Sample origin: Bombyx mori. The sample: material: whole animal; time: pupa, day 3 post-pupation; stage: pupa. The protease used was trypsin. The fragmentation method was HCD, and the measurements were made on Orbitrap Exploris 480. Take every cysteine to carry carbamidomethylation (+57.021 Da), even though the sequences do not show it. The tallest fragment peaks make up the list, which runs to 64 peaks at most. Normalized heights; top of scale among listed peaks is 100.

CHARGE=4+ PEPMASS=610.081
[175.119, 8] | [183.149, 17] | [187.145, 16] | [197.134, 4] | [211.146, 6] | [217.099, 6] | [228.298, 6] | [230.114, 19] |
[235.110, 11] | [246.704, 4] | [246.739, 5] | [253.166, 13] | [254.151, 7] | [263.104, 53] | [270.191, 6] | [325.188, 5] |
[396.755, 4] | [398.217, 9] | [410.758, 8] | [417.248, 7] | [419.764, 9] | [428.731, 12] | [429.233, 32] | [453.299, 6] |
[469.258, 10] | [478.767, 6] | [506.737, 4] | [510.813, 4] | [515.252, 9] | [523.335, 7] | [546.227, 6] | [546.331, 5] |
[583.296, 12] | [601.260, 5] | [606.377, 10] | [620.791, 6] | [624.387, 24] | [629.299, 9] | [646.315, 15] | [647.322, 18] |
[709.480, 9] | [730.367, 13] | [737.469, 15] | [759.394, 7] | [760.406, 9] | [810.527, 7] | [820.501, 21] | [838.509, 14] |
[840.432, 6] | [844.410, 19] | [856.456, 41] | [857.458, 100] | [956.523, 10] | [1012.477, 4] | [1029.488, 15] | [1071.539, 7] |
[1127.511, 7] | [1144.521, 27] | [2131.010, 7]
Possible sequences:
1) LRPGVTLTLSAAIDGQNFNAGGHK (confident)
PTMs: none
Chemical formula: C106H173N33O33
Intensity explained: 42%
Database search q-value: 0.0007
Protein's organism: Bombyx mori
What each peak is:
ion	m/z
b3-H2O²⁺	175.119
internal-SAA	230.114
b2-NH3	253.166
internal-PGV	254.151
b2	270.191
y4	398.217
b8-H2O²⁺	410.758
b8²⁺	419.764
y5	469.258
y10-NH3²⁺	506.737
b10-H2O²⁺	510.813
y10²⁺	515.252
b5	523.335
b11-H2O²⁺	546.331
y6	583.296
b6-H2O	606.377
y12-NH3²⁺	620.791
b6	624.387
y12²⁺	629.299
a7	709.480
y7	730.367
b7	737.469
a8	810.527
b8-H2O	820.501
b8	838.509
y8	844.410
y10-NH3	1012.477
y10	1029.488
y11	1144.521